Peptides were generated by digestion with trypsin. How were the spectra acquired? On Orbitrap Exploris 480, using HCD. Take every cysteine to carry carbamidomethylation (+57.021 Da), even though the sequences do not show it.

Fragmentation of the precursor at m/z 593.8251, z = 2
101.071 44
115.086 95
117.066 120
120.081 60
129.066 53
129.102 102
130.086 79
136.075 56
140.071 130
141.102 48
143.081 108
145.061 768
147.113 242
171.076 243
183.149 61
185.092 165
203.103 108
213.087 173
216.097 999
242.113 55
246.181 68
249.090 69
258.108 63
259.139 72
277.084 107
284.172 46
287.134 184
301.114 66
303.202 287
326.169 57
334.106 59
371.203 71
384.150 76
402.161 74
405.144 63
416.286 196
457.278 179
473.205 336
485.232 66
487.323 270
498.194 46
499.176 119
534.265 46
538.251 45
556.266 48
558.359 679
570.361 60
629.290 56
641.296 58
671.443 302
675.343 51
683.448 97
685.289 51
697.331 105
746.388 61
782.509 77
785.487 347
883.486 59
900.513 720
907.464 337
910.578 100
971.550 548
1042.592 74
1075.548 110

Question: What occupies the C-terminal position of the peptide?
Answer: K, that is, lysine.

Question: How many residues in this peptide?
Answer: Residue count: 13.

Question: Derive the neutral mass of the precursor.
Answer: M = (m/z − 1.00728) × 2 = 1185.636 Da.

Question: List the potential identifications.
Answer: {"SGAADNLAALGVK": "confident"}

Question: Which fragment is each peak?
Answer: 147.11 y1; 246.18 y2; 303.20 y3; 416.29 y4; 487.32 y5; 558.36 y6; 671.44 y7; 785.49 y8; 900.51 y9; 971.55 y10; 1042.59 y11; 145.06 b2; 216.10 b3; 287.13 b4; 402.16 b5; 629.29 b7; 129.10 y1-H2O; 130.09 y1-NH3; 883.49 y9-NH3; 384.15 b5-H2O; 498.19 b6-H2O; 499.18 b6-NH3; 117.07 a2; 259.14 a4; 101.07 internal-GA-CO; 115.09 internal-AA-CO; 129.07 internal-GA; 143.08 internal-AA; 258.11 internal-AAD; 301.11 internal-ADN
Probably mixed in: M[+15.9949]EGAVILPNVK (2+, m/z 593.83): 277.08 b2; 334.11 b3; 405.14 b4; 457.28 y4; 570.36 y5; 683.45 y6; 782.51 y7